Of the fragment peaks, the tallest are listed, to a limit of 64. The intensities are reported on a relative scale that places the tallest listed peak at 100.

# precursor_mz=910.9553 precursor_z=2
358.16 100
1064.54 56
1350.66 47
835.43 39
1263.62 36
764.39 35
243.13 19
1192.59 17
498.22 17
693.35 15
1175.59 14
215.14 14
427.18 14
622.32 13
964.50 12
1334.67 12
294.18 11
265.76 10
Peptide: IEDLSAQTQAAAAEQFK 0.99
Molecular formula: C78H125N21O29
Calculated monoisotopic mass: 1819.8952 Da
Error: +0.5 ppm
Explained intensity: 83%
Bond coverage: 11 of 16
What each peak is:
- 215.14: a2
- 243.13: b2
- 294.18: y2
- 358.16: b3
- 622.32: y5
- 693.35: y6
- 764.39: y7
- 835.43: y8
- 1064.54: y10
- 1192.59: y11
- 1263.62: y12
- 1350.66: y13

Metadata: Sample origin: Chlamydomonas reinhardtii. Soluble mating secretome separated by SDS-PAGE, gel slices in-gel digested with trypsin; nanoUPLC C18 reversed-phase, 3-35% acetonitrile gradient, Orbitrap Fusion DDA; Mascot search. Sample details: material: soluble secretome of mating gametes; extract: SDS-PAGE gel slice, tryptic digest. The proteins underwent trypsin digestion. Acquisition instrument: Orbitrap Fusion.